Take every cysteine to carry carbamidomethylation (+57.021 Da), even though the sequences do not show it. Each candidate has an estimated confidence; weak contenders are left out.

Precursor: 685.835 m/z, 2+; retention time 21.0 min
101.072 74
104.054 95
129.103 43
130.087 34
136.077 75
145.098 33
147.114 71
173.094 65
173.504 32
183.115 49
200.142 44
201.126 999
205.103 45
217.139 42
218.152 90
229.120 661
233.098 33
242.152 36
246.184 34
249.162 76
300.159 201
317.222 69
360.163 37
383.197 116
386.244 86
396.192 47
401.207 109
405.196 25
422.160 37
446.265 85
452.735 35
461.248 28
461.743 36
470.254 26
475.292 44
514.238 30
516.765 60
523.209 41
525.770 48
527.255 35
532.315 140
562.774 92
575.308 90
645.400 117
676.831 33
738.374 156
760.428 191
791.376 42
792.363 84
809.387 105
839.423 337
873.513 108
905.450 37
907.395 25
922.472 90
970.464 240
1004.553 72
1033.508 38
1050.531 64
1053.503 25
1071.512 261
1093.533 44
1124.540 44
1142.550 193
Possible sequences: {"DLATMTYEEVAK": "99%"}
Chemical formula: C59H95N13O22S; Matched intensity: 70%; Cleavages seen: 10 of 11; Protein match: Fatty acid synthase subunit beta (FAS1, P07149); Protein's organism: Saccharomyces cerevisiae; Residues whose order the peaks leave open: D1-L2
Peak annotations:
147.114  y1 +K
218.152  y2 +A
317.222  y3 +V
446.265  y4 +E
575.308  y5 +E
738.374  y6 +Y
839.423  y7 +T
970.464  y8 +M
1071.512  y9 +T
1142.550  y10 +A
229.120  b2 +DL
300.159  b3 +A
401.207  b4 +T
129.103  y1-H2O
130.087  y1-NH3
200.142  y2-H2O
1053.503  y9-H2O
527.255  y9-H2O(2+)
1124.540  y10-H2O
562.774  y10-H2O(2+)
383.197  b4-H2O
514.238  b5-H2O
907.395  b8-H2O
201.126  a2
676.831  prec-H2O(2+)
145.098  int(AT-CO)
173.094  int(AT)
205.103  int(TM-CO)
233.098  int(TM)
422.160  int(YEE)
523.209  int(TYEE)
104.054  imm M
136.077  imm Y

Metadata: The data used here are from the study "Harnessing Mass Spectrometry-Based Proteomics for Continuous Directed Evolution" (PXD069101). Material from Saccharomyces cerevisiae was analysed. Yeast OrthoRep populations carrying the Arabidopsis methionine synthases AtMS1 or AtMS2 were continuously evolved under rising selenomethionine in methionine-free medium. Label-free untargeted proteomics compared evolved with unevolved (starter) populations of each enzyme to assess target enzyme abundance and host methionine metabolic adaptation. Sample conditions: method: nano C18 LC, Orbitrap Fusion DDA, label-free. The digestion used trypsin. Dissociation method: HCD.